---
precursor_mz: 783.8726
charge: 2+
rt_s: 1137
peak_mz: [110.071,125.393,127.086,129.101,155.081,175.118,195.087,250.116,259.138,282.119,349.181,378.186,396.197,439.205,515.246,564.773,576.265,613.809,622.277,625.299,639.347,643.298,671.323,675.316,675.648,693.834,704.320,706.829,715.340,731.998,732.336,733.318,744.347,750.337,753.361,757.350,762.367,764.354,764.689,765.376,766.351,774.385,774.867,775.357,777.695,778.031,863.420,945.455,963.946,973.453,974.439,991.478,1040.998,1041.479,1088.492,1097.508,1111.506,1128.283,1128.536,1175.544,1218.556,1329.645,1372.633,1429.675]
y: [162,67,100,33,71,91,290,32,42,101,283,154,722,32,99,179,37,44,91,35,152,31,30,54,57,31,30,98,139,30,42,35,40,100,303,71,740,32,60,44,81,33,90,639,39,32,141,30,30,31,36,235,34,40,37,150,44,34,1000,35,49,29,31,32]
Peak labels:
ion	m/z
y1	175.12
y3	349.18
y6	622.28
y7	750.34
y8	863.42
y9	991.48
y10	1128.54
y10^2	564.77
y13	1429.68
y13^2	715.34
b2	195.09
b3	282.12
b4	439.21
b5	576.27
b6	704.32
b8	945.46
b11	1218.56
y10-NH3	1111.51
y13-NH3^2	706.83
parent-H2O^2	774.87
parent-NH3^2	775.36
imm H	110.07
Leading candidate: HGSR(cit)HQLQSADSSR (0.90)
Chemical formula: C61H99N25O24
Monoisotopic mass: 1565.7295 Da
Matched intensity: 50%
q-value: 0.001
Species: Homo sapiens
Precursor neutral mass: 1565.731 Da
Order not fixed by the main ion series: S9-D11

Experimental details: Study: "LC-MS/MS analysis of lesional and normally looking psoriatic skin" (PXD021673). Sample origin: Homo sapiens. Sample conditions: material: healthy skin; clinical group: healthy volunteer. The protease used was trypsin. Spectra from Q Exactive, fragmentation method HCD.